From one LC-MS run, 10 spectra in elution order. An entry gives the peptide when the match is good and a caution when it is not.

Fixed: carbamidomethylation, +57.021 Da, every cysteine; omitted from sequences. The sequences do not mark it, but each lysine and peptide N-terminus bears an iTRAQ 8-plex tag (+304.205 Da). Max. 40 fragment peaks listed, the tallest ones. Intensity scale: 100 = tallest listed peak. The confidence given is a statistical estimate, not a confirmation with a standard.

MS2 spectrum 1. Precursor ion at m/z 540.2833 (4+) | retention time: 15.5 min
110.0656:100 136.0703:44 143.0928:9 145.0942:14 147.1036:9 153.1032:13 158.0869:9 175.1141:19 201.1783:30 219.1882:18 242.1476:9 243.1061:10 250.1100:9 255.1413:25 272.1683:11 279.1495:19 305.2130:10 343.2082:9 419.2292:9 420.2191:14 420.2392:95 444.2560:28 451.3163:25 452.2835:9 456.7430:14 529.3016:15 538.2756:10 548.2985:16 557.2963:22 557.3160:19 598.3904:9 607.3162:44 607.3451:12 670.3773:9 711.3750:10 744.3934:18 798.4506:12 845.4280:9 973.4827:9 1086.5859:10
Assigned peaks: 305.21 is whole tag, 451.32 is y(1), 548.30 is b(3), 598.39 is y(2), 711.38 is b(4)
Proposed peptide: AGDYHGVQDTDPFK [90%]
Mods: only the fixed ones; Monoisotopic mass: 2157.0952 Da
Likely interfering peptide: DHLQNYIQTHYTAPR (4+), giving 343.21 is y(3), 444.26 is y(4), 557.30 is b(2), 607.32 is y(5), 845.43 is y(7), 973.48 is y(8)

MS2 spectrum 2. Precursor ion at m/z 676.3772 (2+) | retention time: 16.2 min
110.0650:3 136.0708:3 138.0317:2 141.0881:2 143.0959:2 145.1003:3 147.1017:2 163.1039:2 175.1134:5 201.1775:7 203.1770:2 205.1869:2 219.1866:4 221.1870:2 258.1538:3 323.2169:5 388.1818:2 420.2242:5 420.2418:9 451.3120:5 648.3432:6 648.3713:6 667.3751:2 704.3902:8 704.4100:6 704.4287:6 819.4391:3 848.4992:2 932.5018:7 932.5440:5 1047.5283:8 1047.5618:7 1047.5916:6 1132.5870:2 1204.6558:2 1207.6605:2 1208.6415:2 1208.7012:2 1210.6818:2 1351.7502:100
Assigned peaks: 388.18 is y(3)-NH3, 420.24 is b(1), 648.34 is b(3), 667.38 is parent-H2O^2+, 704.39 is y(6), 932.50 is y(8)
Proposed peptide: DIDLSVTER [90%]
Mods: only the fixed ones; Monoisotopic mass: 1350.7298 Da

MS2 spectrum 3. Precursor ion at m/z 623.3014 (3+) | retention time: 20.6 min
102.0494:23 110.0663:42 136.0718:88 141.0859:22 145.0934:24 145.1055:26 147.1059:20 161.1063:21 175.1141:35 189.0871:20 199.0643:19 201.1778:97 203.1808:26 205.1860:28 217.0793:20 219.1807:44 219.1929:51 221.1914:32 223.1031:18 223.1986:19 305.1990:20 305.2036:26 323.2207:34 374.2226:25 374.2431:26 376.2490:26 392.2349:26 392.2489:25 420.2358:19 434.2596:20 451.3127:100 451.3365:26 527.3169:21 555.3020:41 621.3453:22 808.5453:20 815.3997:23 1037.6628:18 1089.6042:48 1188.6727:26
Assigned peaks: 392.25 is b(1), 527.32 is a(2), 555.30 is b(2), 621.35 is y(5), 815.40 is b(4)
Proposed peptide: SYMESEESTMLTR [90%]
Mods: only the fixed ones; Monoisotopic mass: 1866.8646 Da

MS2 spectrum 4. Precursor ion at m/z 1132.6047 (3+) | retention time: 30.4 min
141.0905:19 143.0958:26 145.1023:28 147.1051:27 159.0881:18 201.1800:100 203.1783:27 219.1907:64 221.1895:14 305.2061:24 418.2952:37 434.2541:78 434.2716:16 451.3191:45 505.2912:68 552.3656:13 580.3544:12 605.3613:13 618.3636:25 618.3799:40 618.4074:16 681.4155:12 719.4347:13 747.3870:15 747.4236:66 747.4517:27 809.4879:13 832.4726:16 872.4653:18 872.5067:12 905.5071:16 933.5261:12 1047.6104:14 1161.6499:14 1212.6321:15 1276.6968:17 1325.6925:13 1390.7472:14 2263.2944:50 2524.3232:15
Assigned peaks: 434.25 is b(1), 451.32 is y(1), 505.29 is b(2), 580.35 is y(2), 618.38 is b(3), 747.42 is b(4), 872.47 is y(4)
Proposed peptide: EALEWLDDNQTVEKEDYEEK [90%]
Mods: only the fixed ones; Monoisotopic mass: 3394.7184 Da

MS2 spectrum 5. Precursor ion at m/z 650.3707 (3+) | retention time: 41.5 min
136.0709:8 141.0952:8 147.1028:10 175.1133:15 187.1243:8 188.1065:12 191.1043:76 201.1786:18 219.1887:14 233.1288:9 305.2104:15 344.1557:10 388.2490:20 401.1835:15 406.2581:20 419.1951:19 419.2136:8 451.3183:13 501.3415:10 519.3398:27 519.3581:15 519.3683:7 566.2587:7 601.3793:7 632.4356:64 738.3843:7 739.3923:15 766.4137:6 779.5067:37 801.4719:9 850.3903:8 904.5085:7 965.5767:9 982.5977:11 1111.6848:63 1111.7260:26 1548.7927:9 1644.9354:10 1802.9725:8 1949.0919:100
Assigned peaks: 305.21 is whole tag, 739.39 is b(10)^2+, 766.41 is y(13)^2+, 801.47 is y(7), 1548.79 is b(11)
Proposed peptide: IDREMQASLEAIIR [90%]
Mods: only the fixed ones; Monoisotopic mass: 1948.0719 Da

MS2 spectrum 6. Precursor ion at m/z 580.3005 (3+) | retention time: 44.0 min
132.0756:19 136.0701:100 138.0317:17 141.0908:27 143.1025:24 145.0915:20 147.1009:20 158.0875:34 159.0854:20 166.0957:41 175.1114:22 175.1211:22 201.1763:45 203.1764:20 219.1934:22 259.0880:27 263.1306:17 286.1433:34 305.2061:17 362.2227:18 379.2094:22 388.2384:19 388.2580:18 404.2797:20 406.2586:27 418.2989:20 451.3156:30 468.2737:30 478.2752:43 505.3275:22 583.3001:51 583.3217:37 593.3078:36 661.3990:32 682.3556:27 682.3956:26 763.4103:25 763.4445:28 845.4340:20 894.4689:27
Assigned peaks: 175.12 is y(1), 379.21 is y(3), 468.27 is b(1), 478.28 is y(4), 583.30 is b(2), 593.31 is y(5), 763.41 is y(7), 845.43 is b(4)
Proposed peptide: YDVYMGIDVFGR [99%]
Mods: only the fixed ones; Monoisotopic mass: 1737.8703 Da

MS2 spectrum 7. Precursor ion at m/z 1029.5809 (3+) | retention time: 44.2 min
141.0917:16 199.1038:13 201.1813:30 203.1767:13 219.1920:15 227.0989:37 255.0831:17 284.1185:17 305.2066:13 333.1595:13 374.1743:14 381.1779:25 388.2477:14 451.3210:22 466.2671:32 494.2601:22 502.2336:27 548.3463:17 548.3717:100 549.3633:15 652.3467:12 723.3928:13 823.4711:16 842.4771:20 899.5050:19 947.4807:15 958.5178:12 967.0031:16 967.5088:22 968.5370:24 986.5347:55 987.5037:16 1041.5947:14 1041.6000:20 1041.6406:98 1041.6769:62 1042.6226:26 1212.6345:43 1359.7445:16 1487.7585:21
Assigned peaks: 374.17 is int. PEF, 381.18 is int. PPEG, 451.32 is y(1), 494.26 is int. PPEGI, 502.23 is int. PEFQ, 548.37 is y(2), 723.39 is b(4)-H2O, 1041.64 is y(7), 1487.76 is b(11)
Proposed peptide: TYTATGSPEFQLFNAIPPEGIPK [60%]

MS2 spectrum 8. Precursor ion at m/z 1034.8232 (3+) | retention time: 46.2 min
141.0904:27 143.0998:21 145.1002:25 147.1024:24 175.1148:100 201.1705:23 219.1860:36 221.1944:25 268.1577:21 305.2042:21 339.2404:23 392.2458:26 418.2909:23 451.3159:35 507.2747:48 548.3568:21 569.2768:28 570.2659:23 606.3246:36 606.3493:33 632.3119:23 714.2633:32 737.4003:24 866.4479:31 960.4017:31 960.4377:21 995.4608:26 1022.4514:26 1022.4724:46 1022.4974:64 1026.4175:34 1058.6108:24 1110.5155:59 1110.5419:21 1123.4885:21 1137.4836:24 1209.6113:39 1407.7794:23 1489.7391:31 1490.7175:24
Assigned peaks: 392.25 is b(1), 507.27 is b(2), 569.28 is y(5), 606.35 is b(3), 960.40 is y(8), 995.46 is b(6), 1110.52 is b(7), 1123.49 is y(9)
Proposed peptide: SDVMEEDVMGSEPGLVYFEDGSYSR [90%]
Mods: only the fixed ones; Monoisotopic mass: 3101.3789 Da

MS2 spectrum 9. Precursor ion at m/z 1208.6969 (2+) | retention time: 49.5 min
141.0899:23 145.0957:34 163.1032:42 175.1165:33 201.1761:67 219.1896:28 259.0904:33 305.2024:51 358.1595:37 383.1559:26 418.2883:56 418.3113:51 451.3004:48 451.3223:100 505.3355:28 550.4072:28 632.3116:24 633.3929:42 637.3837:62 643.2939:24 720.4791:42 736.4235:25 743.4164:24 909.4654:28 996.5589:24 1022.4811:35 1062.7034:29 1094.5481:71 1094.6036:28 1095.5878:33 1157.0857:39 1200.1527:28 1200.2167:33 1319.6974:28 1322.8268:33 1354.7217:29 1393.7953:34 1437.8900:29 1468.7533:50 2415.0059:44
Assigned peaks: 451.32 is y(1), 505.34 is b(2), 633.39 is b(3), 720.48 is y(4), 1094.55 is b(7), 1200.15 is parent-NH3^2+, 1322.83 is y(10), 1354.72 is b(9), 1468.75 is b(11)
Proposed peptide: LSQMNTDLFGGIDAVVK [90%]
Mods: only the fixed ones; Monoisotopic mass: 2415.3293 Da

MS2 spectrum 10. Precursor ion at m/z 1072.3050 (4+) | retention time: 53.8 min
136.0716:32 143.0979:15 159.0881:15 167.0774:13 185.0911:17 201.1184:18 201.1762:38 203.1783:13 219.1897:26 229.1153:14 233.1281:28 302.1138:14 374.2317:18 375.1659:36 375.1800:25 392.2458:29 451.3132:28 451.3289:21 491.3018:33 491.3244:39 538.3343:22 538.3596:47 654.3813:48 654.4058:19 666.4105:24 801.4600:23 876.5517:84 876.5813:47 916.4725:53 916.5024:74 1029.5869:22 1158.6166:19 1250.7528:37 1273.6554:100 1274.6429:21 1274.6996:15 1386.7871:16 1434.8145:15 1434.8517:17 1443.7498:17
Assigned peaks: 375.17 is int. PYN, 392.25 is b(1), 451.31 is y(1), 491.32 is b(2), 538.36 is y(2), 654.38 is b(3), 666.41 is y(3), 801.46 is b(4), 876.55 is y(5), 916.47 is b(5), 1158.62 is b(7), 1273.66 is b(8), 1434.81 is y(10), 1443.75 is b(10)
Proposed peptide: SVYFDLEDIGNTTGQWDLYGSDAPSPYNPLQSK [90%]
Mods: only the fixed ones; Monoisotopic mass: 4285.0953 Da

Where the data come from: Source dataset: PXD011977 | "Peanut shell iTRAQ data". Origin (species): Arachis hypogaea. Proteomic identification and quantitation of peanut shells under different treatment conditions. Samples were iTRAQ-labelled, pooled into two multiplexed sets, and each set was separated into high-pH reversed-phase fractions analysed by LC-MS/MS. The sample: run type: fraction series; material: shell; extract: high-pH reversed-phase peptide fraction; itraq channels: mixed treatment conditions. Protease: trypsin. The mass spectrometer was TripleTOF 5600.